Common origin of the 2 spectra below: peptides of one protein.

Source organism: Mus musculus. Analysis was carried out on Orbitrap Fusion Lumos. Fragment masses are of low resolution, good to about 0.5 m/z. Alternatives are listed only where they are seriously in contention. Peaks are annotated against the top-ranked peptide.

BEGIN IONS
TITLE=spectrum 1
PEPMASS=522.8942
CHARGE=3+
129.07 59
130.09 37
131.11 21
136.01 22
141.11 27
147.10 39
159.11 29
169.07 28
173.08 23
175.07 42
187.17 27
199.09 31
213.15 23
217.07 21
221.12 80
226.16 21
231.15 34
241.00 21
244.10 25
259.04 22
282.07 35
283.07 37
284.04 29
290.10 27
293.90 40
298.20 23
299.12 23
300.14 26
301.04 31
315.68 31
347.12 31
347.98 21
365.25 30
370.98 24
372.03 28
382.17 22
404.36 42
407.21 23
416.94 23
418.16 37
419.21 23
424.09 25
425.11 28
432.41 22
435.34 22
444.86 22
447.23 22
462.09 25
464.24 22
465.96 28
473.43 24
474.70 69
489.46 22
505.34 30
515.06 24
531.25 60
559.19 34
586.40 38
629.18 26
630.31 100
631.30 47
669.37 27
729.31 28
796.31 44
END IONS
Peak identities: 129.07 y1-H2O, 147.10 y1, 231.15 a2, 241.00 b2-H2O, 259.04 b2, 347.12 y3, 365.25 b8 2+, 418.16 y4, 586.40 y6, 669.37 y7-H3PO4, 729.31 b8
Putative peptide: EEPASGSAAT[Phospho]PAAAEK (fairly high); EEPAS[Phospho]GSAATPAAAEK (very low)

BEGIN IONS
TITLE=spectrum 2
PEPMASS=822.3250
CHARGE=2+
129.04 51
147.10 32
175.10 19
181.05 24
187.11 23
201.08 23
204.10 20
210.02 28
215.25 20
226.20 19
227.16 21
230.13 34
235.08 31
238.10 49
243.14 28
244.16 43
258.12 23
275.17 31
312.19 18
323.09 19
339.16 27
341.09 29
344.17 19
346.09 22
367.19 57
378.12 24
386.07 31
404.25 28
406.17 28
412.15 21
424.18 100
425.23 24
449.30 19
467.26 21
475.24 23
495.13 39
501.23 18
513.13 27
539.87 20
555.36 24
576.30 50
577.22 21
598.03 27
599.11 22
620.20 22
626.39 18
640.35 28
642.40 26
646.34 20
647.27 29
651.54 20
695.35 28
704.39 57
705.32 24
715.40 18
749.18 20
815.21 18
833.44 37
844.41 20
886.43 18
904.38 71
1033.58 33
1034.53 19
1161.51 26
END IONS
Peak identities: 129.04 y1-H2O, 147.10 y1, 201.08 y2-NH3, 258.12 y3-NH3, 275.17 y3, 404.25 y4, 475.24 y5, 513.13 b6-H3PO4, 576.30 y6, 577.22 y6 iso1, 647.27 y7, 704.39 y8, 705.32 y8 iso1, 833.44 y9, 886.43 y10-H2O, 904.38 y10, 1033.58 y11, 1034.53 y11 iso1, 1161.51 y13
Putative peptide: ES[Phospho]GEGAEAEGATAEGAK (high)

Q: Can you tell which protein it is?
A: Myristoylated alanine-rich C-kinase substrate (Marcks, P26645).

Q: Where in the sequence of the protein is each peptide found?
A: EEPASGSAATPAAAEK (70-85), ESGEGAEAEGATAEGAK (170-186).

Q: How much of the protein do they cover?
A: Residue count: 33 covered of 309 total (11%).